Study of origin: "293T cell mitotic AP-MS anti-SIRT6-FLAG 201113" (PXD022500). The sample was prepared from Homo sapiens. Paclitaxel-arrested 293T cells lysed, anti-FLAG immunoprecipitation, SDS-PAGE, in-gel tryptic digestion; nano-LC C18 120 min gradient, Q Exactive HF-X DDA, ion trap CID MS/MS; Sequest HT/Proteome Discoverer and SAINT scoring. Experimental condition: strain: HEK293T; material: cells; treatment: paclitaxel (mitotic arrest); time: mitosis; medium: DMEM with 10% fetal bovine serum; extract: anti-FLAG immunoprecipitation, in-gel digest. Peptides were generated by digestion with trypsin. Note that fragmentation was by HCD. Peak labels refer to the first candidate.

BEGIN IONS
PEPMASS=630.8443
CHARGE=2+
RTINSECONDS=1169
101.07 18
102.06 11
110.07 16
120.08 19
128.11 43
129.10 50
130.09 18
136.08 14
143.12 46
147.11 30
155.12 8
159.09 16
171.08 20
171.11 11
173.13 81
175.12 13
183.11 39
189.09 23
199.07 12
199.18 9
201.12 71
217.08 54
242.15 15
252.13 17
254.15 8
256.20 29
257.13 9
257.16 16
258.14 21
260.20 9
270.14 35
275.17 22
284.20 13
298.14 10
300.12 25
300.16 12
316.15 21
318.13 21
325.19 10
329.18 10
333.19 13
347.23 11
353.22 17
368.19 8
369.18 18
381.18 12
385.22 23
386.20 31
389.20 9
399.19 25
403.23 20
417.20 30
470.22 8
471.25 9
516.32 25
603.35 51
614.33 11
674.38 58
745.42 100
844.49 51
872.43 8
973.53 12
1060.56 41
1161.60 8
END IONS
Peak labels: 147.11: y1+ +K; 275.17: y2+ +Q; 403.23: y3+ +Q; 516.32: y4+ +L; 603.35: y5+ +S; 674.38: y6+ +A; 745.42: y7+ +A; 844.49: y8+ +V; 973.53: y9+ +E; 1060.56: y10+ +S; 1161.60: y11+ +T; 201.12: b2+ +VT; 417.20: b4+ +SE; 129.10: y1-H2O+; 130.09: y1-NH3+; 257.16: y2-H2O+; 258.14: y2-NH3+; 385.22: y3-H2O+; 386.20: y3-NH3+; 329.18: y6-NH3++; 183.11: b2-H2O+; 270.14: b3-H2O+; 399.19: b4-H2O+; 173.13: a2+; 389.20: a4+; 143.12: int VA-CO; 171.08: int TS-H2O; 171.11: int VA; 189.09: int TS; 199.07: int SE-H2O; 217.08: int SE; 242.15: int LQ; 257.13: int QQ; 298.14: int SEV-H2O; 300.12: int TSE-H2O; 300.16: int EVA; 316.15: int SEV; 318.13: int TSE; 101.07: Imm-Q; 102.06: Imm-E
Sequence: VTSEVAASLQQK - almost certain, 99%
PTMs: none; Calculated mass: 1259.6721 Da; Mass error: +1.5 ppm; Share of listed intensity explained: 78%; Protein: G patch domain-containing protein 2-like (GPATCH2L, Q9NWQ4); Residues the ladder does not order: none